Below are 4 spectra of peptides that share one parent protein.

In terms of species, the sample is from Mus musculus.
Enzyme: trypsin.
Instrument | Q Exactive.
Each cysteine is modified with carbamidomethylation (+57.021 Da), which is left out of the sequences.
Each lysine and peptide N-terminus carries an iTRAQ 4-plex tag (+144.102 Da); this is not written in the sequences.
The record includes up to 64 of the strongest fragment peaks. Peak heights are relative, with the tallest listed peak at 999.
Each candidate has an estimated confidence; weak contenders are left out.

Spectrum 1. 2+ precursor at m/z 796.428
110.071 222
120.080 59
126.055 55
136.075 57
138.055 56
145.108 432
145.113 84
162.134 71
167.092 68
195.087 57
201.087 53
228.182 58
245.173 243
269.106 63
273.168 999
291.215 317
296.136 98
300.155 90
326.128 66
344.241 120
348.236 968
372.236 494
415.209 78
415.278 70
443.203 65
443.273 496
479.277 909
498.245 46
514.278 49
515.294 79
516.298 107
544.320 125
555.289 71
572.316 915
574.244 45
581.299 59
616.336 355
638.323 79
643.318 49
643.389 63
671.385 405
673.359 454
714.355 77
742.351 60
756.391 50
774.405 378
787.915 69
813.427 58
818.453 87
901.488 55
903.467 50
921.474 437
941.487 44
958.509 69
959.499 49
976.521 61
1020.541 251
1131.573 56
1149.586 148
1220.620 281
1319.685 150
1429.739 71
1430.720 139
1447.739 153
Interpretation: QVAEVFTGHMGK
Match probability: 0.99
Annotation: imm H 110.07; imm F 120.08; tag ion 145.11; internal-GH-CO 167.09; internal-GH 195.09; internal-AE 201.09; a1 245.17; internal-HM 269.11; b1 273.17; y1 291.22; internal-TGH 296.14; internal-VAE 300.16; internal-GHM 326.13; a2 344.24; y2 348.24; b2 372.24; a3 415.28; internal-FTGH 443.20; b3 443.27; y3 479.28; a4 544.32; b4-NH3 555.29; b4 572.32; y4 616.34; a5 643.39; b5 671.39; y5 673.36; y6-H2O 756.39; y6 774.41; precursor-NH3^2+ 787.92; b6 818.45; b7-H2O 901.49; y7-H2O 903.47; y7 921.47; b8-H2O 958.51; b8-NH3 959.50; b8 976.52; y8 1020.54; y9-H2O 1131.57; y9 1149.59; y10 1220.62; y11 1319.69

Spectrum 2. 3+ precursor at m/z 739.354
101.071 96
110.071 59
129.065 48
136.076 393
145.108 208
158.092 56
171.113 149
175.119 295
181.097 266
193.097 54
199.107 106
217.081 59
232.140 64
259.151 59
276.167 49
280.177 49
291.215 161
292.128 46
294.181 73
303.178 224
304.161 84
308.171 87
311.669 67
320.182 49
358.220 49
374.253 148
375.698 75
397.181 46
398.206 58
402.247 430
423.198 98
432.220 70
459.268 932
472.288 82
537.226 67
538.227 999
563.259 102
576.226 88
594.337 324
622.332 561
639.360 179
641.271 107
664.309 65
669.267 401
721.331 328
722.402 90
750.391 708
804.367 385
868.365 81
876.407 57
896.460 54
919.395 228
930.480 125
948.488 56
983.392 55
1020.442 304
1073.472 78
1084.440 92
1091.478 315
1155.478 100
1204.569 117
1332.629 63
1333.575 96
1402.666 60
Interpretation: SAVGYQPTLATDM[+15.9949]GTMQER
Match probability: 0.99
Annotation: imm Q 101.07; imm Y 136.08; tag ion 145.11; y1-NH3 158.09; internal-AV 171.11; y1 175.12; internal-PT-H2O 181.10; internal-PT 199.11; internal-TD 217.08; b1 232.14; internal-YQ 292.13; b2 303.18; y2 304.16; a3 374.25; b3 402.25; y3 432.22; b4 459.27; y4 563.26; a5 594.34; b5 622.33; y5 664.31; y6 721.33; b6 750.39; y7-CH4SO 804.37; y7 868.37; y8-CH4SO 919.40; b8-H2O 930.48; b8 948.49; y8 983.39; y9-CH4SO 1020.44; y9 1084.44; y10-CH4SO 1091.48; y10 1155.48; y11-CH4SO 1204.57; y13-CH4SO 1402.67

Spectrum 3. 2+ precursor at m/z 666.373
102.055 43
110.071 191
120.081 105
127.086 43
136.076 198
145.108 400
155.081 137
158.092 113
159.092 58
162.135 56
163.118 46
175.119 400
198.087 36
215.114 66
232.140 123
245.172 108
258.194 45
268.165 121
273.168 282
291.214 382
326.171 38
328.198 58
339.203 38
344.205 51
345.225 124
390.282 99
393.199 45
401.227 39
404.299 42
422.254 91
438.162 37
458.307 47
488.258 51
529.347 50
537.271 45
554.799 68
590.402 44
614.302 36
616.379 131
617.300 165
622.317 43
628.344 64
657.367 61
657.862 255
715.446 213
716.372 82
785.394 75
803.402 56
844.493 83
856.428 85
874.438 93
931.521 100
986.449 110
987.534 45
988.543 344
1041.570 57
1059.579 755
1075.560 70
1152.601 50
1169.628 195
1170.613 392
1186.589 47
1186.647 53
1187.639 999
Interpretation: QAGSEVSALLGR
Match probability: 0.99
Annotation: imm E 102.06; tag ion 145.11; y1-NH3 158.09; y1 175.12; y2-NH3 215.11; y2 232.14; a1 245.17; b1 273.17; y3-NH3 328.20; b2 344.21; y3 345.23; b3 401.23; y4 458.31; b4 488.26; y5 529.35; y6 616.38; b5 617.30; precursor-H2O^2+ 657.37; precursor-NH3^2+ 657.86; y7 715.45; b6 716.37; b7-H2O 785.39; b7 803.40; y8 844.49; b8-H2O 856.43; b8 874.44; y9 931.52; y10 988.54; y11-H2O 1041.57; y11 1059.58

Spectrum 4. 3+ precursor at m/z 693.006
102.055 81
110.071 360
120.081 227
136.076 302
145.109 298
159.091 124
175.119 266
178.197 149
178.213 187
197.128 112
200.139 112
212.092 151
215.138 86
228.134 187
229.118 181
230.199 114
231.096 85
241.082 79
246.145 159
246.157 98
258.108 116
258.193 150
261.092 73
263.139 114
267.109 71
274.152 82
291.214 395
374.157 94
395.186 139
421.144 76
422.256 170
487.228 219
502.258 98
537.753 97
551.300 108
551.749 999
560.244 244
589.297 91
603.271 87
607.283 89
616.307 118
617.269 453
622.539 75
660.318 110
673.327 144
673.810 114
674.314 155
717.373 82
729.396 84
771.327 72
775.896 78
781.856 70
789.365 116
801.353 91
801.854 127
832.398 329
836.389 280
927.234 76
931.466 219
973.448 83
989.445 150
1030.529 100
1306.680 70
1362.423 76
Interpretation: EGNDLYHEMIESGVINL
Match probability: 0.99
Annotation: imm E 102.06; imm H 110.07; imm Y 136.08; tag ion 145.11; y2-H2O 228.13; y2-NH3 229.12; y2 246.15; a1 246.16; b1 274.15; b7^2+ 487.23; b8^2+ 551.75; b4 560.24; b9^2+ 617.27; b5 673.33; b10^2+ 673.81; b10^2+ iso1 674.31; b12^2+ 781.86; b13-H2O^2+ 801.35; b13-H2O^2+ iso1 801.85; b6 836.39; b7 973.45

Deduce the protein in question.
ATP synthase F(1) complex catalytic subunit beta, mitochondrial (Atp5f1b, P56480).

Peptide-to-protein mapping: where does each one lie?
EGNDLYHEMIESGVINL (242-258), QAGSEVSALLGR (313-324), SAVGYQPTLATDMGTMQER (327-345), QVAEVFTGHMGK (469-480).

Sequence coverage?
60 of 529 residues, which is 11%.